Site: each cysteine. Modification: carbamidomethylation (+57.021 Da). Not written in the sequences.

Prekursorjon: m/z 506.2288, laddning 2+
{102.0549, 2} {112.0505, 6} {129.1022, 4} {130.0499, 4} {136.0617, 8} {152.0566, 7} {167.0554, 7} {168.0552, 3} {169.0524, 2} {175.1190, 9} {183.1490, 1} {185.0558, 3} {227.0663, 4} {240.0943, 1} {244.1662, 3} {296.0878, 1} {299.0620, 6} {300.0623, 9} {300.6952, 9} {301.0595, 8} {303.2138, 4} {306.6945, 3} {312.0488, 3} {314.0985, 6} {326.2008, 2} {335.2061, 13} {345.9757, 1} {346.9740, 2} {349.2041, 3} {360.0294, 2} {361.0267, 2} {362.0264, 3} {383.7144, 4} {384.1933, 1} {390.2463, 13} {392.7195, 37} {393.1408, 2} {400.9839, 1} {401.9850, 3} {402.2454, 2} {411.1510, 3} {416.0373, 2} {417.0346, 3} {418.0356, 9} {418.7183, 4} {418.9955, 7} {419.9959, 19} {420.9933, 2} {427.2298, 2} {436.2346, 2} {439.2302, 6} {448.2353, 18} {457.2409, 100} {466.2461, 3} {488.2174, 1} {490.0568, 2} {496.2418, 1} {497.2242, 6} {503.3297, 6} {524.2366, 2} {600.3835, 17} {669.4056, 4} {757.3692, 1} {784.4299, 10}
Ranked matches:
#1 [Acetyl]-SDS[Phospho]PLSKR	0.99
Modified residues: acetylation on the N-terminus and phosphorylation on S3
Elemental formula: C38H67N12O18P
Theoretical neutral mass: 1010.4434 Da
Precursor mass error: -0.3 ppm
Share of listed intensity explained: 57%
Cleavages seen: 7 of 7
Observed mass: 1010.443 Da
Peak assignments:
y1	175.1190
y2	303.2138
y3	390.2463
y4	503.3297
y5	600.3835
y5++	300.6952
y6++	384.1933
b1	130.0499
y6-H3PO4	669.4056
y6-H3PO4++	335.2061
y7-H3PO4	784.4299
y7-H3PO4++	392.7195
b2-H2O	227.0663
b3-H3PO4	314.0985
b4-H3PO4	411.1510
b5-H3PO4	524.2366
a1	102.0549
parent-H3PO4++	457.2409
parent-H2O++	497.2242

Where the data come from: Species listed for the study: Saccharomyces cerevisiae and Homo sapiens. Sample details: extract: phosphopeptides (Fe(III)-IMAC enrichment). The mass spectrometer was Orbitrap Fusion Lumos.